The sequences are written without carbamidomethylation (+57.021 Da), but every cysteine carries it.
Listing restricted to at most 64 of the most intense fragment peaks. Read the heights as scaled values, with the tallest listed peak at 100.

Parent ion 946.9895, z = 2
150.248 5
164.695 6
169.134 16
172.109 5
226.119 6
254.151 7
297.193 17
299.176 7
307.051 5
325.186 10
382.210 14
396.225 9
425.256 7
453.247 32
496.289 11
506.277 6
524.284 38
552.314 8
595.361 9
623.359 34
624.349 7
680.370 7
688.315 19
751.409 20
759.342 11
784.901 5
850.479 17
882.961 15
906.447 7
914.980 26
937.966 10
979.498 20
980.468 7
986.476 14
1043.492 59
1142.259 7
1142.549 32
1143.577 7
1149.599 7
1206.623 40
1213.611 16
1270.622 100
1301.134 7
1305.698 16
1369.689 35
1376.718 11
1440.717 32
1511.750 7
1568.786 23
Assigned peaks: 226.119 b3, 254.151 internal GPV, 297.193 a4, 325.186 b4, 382.210 b5, 396.225 internal PVGAA, 453.247 b6, 496.289 a7, 506.277 b7-H2O, 524.284 b7, 595.361 a8, 623.359 b8, 680.370 b9, 688.315 y6, 751.409 b10, 759.342 y7, 784.901 y18 2+, 850.479 b11, 882.961 y20 2+, 937.966 precursor-H2O 2+, 979.498 y11-CH4SO, 986.476 y10, 1043.492 y11, 1142.549 y12, 1149.599 y13-CH4SO, 1206.623 y14-CH4SO, 1213.611 y13, 1270.622 y14, 1305.698 y15-CH4SO, 1369.689 y15, 1440.717 y16, 1511.750 y17, 1568.786 y18
Best match: AGPVGAAVGAVGGGIAGHEM[Oxidation]AK (98%)
Molecular formula: C80H133N25O26S; Calculated mass: 1891.9574 Da; Error: +3.7 ppm; Share of listed intensity explained: 83%; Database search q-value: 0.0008; Taxon: Ramazzottius varieornatus; Cleavage: one end was not made by the enzyme; Order not shown by the fragments: A1-G2, G13-I15, G17-K22

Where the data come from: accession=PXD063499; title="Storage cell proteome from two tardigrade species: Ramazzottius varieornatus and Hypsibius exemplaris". Species listed for the study: Ramazzottius varieornatus and Hypsibius exemplaris. Sample details: material: storage cells; treatment: starved 48 h. For digestion, trypsin was used. Fragment spectra were generated by HCD and measured on Orbitrap Exploris 480.